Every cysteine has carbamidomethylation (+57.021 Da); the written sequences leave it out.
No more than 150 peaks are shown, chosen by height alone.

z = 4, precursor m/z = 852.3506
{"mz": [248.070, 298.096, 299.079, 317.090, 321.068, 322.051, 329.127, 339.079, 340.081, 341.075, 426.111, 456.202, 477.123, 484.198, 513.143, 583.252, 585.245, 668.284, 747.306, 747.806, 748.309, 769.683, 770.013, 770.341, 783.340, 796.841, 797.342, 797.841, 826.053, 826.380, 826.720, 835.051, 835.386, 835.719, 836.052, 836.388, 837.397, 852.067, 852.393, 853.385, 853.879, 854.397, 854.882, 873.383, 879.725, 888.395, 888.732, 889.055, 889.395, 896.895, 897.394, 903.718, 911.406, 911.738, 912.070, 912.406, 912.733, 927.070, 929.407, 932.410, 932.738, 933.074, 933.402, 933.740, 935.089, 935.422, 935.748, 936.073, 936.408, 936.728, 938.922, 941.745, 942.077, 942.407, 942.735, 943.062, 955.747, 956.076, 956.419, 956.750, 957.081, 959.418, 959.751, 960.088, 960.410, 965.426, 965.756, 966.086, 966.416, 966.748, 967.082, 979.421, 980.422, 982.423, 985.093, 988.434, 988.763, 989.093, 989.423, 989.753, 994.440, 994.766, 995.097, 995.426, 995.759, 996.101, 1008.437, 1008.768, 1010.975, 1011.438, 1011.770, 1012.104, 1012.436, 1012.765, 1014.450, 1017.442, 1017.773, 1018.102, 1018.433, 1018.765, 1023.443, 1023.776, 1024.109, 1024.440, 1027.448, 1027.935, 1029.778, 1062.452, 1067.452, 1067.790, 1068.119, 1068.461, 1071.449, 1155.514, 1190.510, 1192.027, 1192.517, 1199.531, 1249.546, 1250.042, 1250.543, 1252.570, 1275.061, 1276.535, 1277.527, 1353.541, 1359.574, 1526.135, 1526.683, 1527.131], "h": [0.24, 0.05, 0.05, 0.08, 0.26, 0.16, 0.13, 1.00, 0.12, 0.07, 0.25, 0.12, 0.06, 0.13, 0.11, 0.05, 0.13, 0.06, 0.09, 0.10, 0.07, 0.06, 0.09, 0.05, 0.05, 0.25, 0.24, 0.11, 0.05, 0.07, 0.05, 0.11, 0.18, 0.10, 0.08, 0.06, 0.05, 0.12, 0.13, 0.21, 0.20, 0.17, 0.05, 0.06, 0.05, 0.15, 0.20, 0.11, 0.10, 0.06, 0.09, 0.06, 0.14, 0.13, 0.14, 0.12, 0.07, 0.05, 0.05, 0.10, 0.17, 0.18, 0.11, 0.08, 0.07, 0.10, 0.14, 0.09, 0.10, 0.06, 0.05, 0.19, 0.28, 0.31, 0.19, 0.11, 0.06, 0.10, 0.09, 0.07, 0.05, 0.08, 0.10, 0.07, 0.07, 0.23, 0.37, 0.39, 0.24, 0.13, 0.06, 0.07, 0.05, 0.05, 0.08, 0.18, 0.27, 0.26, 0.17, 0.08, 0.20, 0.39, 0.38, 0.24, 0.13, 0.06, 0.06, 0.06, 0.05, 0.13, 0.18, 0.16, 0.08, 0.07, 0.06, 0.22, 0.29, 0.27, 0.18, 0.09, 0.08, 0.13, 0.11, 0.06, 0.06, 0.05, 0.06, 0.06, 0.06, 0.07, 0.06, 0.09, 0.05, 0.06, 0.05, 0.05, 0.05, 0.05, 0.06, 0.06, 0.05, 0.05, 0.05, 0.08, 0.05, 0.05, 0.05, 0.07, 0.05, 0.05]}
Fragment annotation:
- 339.079: y2 +CC
- 426.111: y3 +S
- 513.143: y4 +S
- 484.198: b4
- 585.245: b5 +T
- 583.252: b9²⁺
- 747.306: b12²⁺ +PAC
- 796.841: b13²⁺ +V
- 896.895: b15²⁺ +IS
- 1027.448: b17²⁺ +TC
- 769.683: b19³⁺ +PR
- 835.051: b21³⁺ +PV
- 888.395: b22³⁺ +C
- 941.745: b23³⁺ +C
- 965.426: b24³⁺ +A
- 994.440: b25³⁺ +S
- 1023.443: b26³⁺ +S
- 321.068: y2-H2O
- 1190.510: y20-H2O²⁺
- 329.127: b3-H2O
- 668.284: b6-H2O
- 938.922: b16-NH3²⁺
- 1067.452: b18-NH3²⁺
- 456.202: a4
- 248.070: internal SC
- 298.096: internal CH
- 770.341: internal PRPVCC
- 340.081: y2 M+1
- 747.806: b12²⁺ M+1
- 748.309: b12²⁺ M+2
- 770.013: b19³⁺ M+1
- 797.342: b13²⁺ M+1
- 797.841: b13²⁺ M+2
- 835.386: b21³⁺ M+1
- 835.719: b21³⁺ M+2
- 836.052: b21³⁺ M+3
- 888.732: b22³⁺ M+1
- 897.394: b15²⁺ M+1
- 942.077: b23³⁺ M+1
- 942.407: b23³⁺ M+2
- 942.735: b23³⁺ M+3
- 965.756: b24³⁺ M+1
- 966.086: b24³⁺ M+2
- 966.416: b24³⁺ M+3
- 994.766: b25³⁺ M+1
- 995.097: b25³⁺ M+2
- 995.426: b25³⁺ M+3
- 1023.776: b26³⁺ M+1
- 1024.109: b26³⁺ M+2
- 1024.440: b26³⁺ M+3
Interpretation: VSCHTTCYRPACVISTCPRPVCCASSCC (99%)
Modifications: only the fixed ones; Molecular formula: C133H216N44O45S8; Precursor mass error: +0.0 ppm; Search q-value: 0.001; Measured neutral mass: 3405.373 Da; Stretches of unproven order: V1-H4, T6-R9, P10-C12, I14-S15, T16-C17, P18-R19, P20-V21

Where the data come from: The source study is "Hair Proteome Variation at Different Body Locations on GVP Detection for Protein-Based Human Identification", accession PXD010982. The sample under study is from Homo sapiens. The sample: material: hair. The proteins had been digested by trypsin. Mass spectrometer: Q Exactive. Fragmentation method: HCD.